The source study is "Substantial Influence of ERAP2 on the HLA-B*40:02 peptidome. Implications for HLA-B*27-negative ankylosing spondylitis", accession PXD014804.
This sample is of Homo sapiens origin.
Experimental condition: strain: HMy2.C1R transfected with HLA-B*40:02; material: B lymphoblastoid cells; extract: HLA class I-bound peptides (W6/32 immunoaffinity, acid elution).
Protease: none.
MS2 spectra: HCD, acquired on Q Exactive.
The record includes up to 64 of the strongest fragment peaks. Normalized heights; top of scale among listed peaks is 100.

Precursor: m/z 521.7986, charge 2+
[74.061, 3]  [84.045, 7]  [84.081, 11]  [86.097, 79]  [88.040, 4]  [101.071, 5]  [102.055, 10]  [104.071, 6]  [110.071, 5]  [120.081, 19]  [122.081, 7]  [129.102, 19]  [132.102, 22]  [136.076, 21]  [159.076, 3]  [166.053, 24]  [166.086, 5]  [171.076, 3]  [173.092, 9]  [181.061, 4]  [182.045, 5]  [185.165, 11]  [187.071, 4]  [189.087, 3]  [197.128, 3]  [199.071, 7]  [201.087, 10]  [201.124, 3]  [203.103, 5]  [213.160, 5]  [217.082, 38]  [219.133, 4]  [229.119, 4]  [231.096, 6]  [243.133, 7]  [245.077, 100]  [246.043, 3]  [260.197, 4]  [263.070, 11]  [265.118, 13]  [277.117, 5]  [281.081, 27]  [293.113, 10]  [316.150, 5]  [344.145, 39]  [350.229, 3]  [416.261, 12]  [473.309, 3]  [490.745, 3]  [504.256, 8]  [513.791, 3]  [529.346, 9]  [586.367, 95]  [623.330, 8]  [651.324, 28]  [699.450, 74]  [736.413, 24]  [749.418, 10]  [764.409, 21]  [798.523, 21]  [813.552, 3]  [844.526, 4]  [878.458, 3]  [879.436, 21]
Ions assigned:
84.045 E-18 immonium
86.097 L/I immonium
88.040 a1
102.055 E immonium
132.102 y1
185.165 internal-VL-28
201.124 internal-EV-28
213.160 internal-VL
217.082 a2
229.119 internal-EV
245.077 b2
316.150 a3
344.145 b3
350.229 y6^2
586.367 y5
699.450 y6
798.523 y7
Leading candidate: DEVLANRLL
Match confidence: 45%
Close rivals: EDVLGLQRI (confidence 30%)
Another sequence also explains some of the peaks.
Measured neutral mass: 1041.583 Da
Likely co-fragmented peptide: REFAFIDM[Oxidation], charge 2, m/z 522.75; its peaks: y1 166.053, y2 281.081, b4 504.256, b5 651.324, b6 764.409, b7 879.436